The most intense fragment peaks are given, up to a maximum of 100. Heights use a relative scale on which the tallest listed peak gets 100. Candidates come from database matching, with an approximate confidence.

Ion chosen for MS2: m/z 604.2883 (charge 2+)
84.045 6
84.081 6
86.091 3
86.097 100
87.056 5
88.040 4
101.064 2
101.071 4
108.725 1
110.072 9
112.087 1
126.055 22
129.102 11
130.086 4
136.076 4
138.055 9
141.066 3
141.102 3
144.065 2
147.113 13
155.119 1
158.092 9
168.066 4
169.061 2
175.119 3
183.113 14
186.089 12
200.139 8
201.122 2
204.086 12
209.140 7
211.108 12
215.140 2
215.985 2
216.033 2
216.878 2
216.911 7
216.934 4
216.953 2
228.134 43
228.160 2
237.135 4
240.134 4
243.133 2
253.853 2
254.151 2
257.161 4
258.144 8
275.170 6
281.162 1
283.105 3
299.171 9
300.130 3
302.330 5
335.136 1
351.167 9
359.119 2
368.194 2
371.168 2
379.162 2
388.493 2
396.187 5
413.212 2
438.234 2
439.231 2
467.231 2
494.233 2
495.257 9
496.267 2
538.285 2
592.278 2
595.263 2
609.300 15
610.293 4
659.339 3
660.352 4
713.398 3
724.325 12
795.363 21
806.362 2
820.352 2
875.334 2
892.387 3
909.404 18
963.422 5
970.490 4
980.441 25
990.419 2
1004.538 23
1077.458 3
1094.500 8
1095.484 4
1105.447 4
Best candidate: INANADNGYQK, 99%
Modifications: none | Formula: C50H78N16O19 | Explained intensity: 63% | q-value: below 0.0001 | Protein: Uncharacterized protein (QR46_2268, A0A132NUH9) | Protein positions: 27-37 | Species: Giardia duodenalis | Precursor neutral mass: 1206.562 Da | Order not shown by the fragments: I1-N2
What each peak is: 84.045 = Imm-Q-NH3; 84.081 = Imm-K-NH3; 86.097 = Imm-L/I; 87.056 = Imm-N; 88.040 = Imm-D; 101.071 = Imm-Q; 129.102 = y1-H2O; 130.086 = y1-NH3; 136.076 = Imm-Y; 147.113 = y1; 158.092 = internal NA-CO; 186.089 = internal NA; 200.139 = a2; 211.108 = b2-NH3; 228.134 = b2; 257.161 = y2-H2O; 258.144 = y2-NH3; 275.170 = y2; 281.162 = b3-H2O; 299.171 = b3; 300.130 = internal NAN; 335.136 = internal NGY; 371.168 = internal NANA; 396.187 = b4-NH3; 413.212 = b4; 438.234 = y3; 495.257 = y4; 592.278 = y5-NH3; 609.300 = y5; 724.325 = y6; 795.363 = y7; 892.387 = y8-NH3; 909.404 = y8; 963.422 = y9-NH3; 980.441 = y9; 1077.458 = y10-NH3

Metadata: The sample is from Giardia duodenalis assemblage B. Conditions of this sample: strain: WBC6; material: trophozoites; genotype: wild type (untransfected); medium: modified TYI-S-33. Proteins were cut into peptides with trypsin. The peptide ions were fragmented by HCD; the mass spectrometer was Q Exactive HF.